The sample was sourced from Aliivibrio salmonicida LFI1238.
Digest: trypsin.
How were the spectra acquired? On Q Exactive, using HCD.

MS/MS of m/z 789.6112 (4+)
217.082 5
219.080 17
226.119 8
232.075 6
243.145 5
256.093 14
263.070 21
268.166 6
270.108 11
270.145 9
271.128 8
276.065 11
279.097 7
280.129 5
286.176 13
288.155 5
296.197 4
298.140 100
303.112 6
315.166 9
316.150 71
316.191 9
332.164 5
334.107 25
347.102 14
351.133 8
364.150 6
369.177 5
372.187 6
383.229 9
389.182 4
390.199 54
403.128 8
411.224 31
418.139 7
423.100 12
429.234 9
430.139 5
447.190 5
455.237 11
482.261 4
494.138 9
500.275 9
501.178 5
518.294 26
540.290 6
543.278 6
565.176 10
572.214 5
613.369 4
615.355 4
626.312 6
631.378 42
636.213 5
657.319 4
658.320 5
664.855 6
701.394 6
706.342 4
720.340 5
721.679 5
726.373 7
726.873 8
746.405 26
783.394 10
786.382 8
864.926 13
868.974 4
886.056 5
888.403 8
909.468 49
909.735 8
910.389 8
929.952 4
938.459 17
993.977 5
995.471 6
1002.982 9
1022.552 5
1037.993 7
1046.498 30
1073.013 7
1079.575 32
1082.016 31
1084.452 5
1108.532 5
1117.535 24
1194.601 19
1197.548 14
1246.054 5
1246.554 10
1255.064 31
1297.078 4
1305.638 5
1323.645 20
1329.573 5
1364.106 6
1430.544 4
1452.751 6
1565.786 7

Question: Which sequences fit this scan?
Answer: DVTLAM(ox)DC(cam)AASEFYNKEDGIYDLKGEGK
Confidence: confident
Other contenders: none

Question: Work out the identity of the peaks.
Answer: 217.08 = internal SE; 219.08 = internal AM(ox); 232.08 = internal C(cam)A; 243.15 = internal NK; 263.07 = internal M(ox)D; 268.17 = internal TLA-H2O; 276.07 = internal DC(cam); 279.10 = internal YD; 286.18 = internal TLA; 288.16 = a3; 298.14 = b3-H2O; 303.11 = internal C(cam)AA; 315.17 = y3-H2O; 316.15 = b3; 316.19 = y6^2; 332.16 = internal LAM(ox); 334.11 = internal AM(ox)D; 347.10 = internal DC(cam)A; 364.15 = internal SEF; 372.19 = y4-H2O; 390.20 = y4; 411.22 = b4-H2O; 418.14 = internal DC(cam)AA; 423.10 = internal M(ox)DC(cam); 429.23 = b4; 447.19 = internal LAM(ox)D; 455.24 = y8^2; 482.26 = b5-H2O; 494.14 = internal AM(ox)DC(cam); 500.28 = b5; 518.29 = y5; 540.29 = y10^2; 613.37 = y6-H2O; 631.38 = y6; 721.68 = y19^3; 726.37 = y13^2; 726.87 = y13^2 13C; 746.41 = y7; 783.39 = y14^2; 864.93 = y15^2; 886.06 = y23^3; 909.47 = y8; 909.74 = y24^3; 929.95 = y16-NH3^2; 938.46 = y16^2; 993.98 = y17-H2O^2; 1002.98 = y17^2; 1022.55 = y9; 1037.99 = y18-NH3^2; 1046.50 = y18^2; 1073.01 = y19-H2O^2; 1079.58 = y10; 1082.02 = y19^2; 1108.53 = y20-H2O^2; 1117.54 = y20^2; 1194.60 = y11; 1197.55 = y21^2; 1246.05 = y22-H2O^2; 1246.55 = y22-NH3^2; 1255.06 = y22^2; 1305.64 = y12-H2O; 1323.65 = y12; 1364.11 = y24^2; 1565.79 = y14